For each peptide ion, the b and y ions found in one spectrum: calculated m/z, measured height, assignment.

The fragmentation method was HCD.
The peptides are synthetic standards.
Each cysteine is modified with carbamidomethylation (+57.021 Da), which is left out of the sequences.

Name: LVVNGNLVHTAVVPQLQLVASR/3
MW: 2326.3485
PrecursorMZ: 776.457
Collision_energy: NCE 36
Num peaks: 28
175.119 60 y1+
213.160 430 b2+
262.151 40 y2+
312.228 30 b3+
333.188 100 y3+
432.257 120 y4+
506.301 140 y9++
545.341 150 y5+
559.819 30 b11++
597.336 30 b6+
673.399 220 y6+
710.420 30 b7+
759.941 40 y14++
786.483 290 y7+
809.488 20 b8+
914.542 110 y8+
946.547 30 b9+
1011.595 999 y9+
1047.595 50 b10+
1058.105 30 y20++
1110.663 190 y10+
1118.632 90 b11+
1209.731 110 y11+
1217.700 100 b12+
1280.769 160 y12+
1316.769 70 b13+
1381.816 190 y13+
1518.875 130 y14+

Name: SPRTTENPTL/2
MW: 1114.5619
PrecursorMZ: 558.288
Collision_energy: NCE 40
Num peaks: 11
132.102 40 y1+
185.092 20 b2+
233.150 80 y2+
330.202 110 y3+
336.669 20 b6++
341.193 40 b3+
393.691 30 b7++
442.241 20 b4+
543.289 60 b5+
672.331 460 b6+
786.374 999 b7+

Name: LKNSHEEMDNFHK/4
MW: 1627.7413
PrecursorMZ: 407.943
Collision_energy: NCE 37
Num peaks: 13
147.113 609 y1+
216.124 50 y3++
242.186 50 b2+
284.172 999 y2+
290.664 60 b5++
419.706 310 b7++
431.240 529 y3+
545.283 340 y4+
580.320 90 b5+
660.310 270 y5+
791.350 200 y6+
920.393 90 y7+
1049.436 70 y8+

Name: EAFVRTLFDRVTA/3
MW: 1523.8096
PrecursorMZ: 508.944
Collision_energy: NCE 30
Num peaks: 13
191.103 60 y2+
201.087 60 b2+
354.687 60 y6++
446.272 110 y4+
539.804 579 y9++
561.299 390 y5+
589.338 579 y10++
662.872 939 y11++
698.391 200 y12++
704.373 10 b6+
708.367 999 y6+
821.452 50 y7+
922.499 40 y8+

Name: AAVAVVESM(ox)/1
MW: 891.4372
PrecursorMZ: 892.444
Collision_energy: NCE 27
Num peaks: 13
166.053 50 y1+
242.150 170 b3+
253.085 270 y2+
313.187 679 b4+
382.128 90 y3+
412.255 999 b5+
481.196 250 y4+
511.324 320 b6+
580.265 80 y5+
640.366 130 b7+
651.302 40 y6+
727.398 40 b8+
750.370 20 y7+

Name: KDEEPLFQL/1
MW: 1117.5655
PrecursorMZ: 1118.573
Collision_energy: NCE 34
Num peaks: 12
244.129 240 b2+
260.160 180 y2+
373.172 120 b3+
407.229 270 y3+
502.214 460 b4+
520.313 20 y4+
599.267 130 b5+
617.366 999 y5+
712.351 480 b6+
746.408 20 y6+
859.420 480 b7+
987.478 220 b8+